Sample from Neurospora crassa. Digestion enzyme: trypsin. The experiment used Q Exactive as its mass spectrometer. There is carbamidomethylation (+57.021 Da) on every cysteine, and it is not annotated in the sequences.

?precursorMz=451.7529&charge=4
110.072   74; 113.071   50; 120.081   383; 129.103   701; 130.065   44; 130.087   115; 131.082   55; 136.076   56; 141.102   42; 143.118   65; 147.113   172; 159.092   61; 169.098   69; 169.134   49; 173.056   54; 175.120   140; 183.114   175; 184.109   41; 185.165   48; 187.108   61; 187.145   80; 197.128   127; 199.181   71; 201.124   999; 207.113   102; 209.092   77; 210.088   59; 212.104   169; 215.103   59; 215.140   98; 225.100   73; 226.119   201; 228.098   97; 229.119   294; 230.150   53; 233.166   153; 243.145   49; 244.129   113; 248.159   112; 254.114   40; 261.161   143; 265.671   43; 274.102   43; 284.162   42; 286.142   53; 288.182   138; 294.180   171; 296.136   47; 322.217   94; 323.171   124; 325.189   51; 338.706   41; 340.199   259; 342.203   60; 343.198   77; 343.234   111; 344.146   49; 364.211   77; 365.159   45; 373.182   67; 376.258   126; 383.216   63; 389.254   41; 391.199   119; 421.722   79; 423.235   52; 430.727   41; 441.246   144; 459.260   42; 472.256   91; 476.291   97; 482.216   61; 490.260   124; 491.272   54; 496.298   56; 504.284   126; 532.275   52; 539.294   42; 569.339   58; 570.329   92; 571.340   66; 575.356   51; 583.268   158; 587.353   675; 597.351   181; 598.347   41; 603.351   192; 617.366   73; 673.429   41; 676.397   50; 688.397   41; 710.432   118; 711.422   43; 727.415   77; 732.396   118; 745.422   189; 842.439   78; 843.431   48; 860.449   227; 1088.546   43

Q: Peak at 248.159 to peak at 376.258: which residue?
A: Gap: 128.099 | Match: lysine (K) | Residue mass: 128.095

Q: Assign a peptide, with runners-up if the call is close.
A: VDKFLIDLDGTPNKTK
Match confidence: 0.99

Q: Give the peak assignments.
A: 120.081: immonium F | 129.103: y1-H2O | 130.087: y1-NH3 | 147.113: y1 | 187.108: a2 | 215.103: b2 | 230.150: y2-H2O | 248.159: y2 | 274.102: internal DGT | 286.142: internal LDG | 294.180: y5²⁺ | 325.189: b3-H2O | 340.199: internal PNK | 342.203: internal LID | 343.198: b3 | 344.146: internal DLD | 364.211: y7-H2O²⁺ | 376.258: y3 | 389.254: internal KFL | 391.199: internal DKF | 421.722: y8-H2O²⁺ | 430.727: y8²⁺ | 441.246: internal TPNK | 472.256: b4-H2O | 504.284: internal DKFL | 569.339: y5-H2O | 570.329: y5-NH3 | 575.356: a5 | 587.353: y5 | 603.351: b5 | 688.397: y6 | 727.415: y7-H2O | 745.422: y7 | 842.439: y8-H2O | 860.449: y8

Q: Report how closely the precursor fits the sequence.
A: Referenced to the computed m/z of 451.7517, the error is +2.6 ppm.

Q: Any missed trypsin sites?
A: 2, located after K3 and K14.

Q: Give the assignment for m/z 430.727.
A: The ion at m/z 430.727 is y8²⁺, corresponding to the last 8 residues (DGTPNKTK), charge 2+.

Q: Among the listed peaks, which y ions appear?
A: y1, y2, y3, y5, y6, y7 and y8.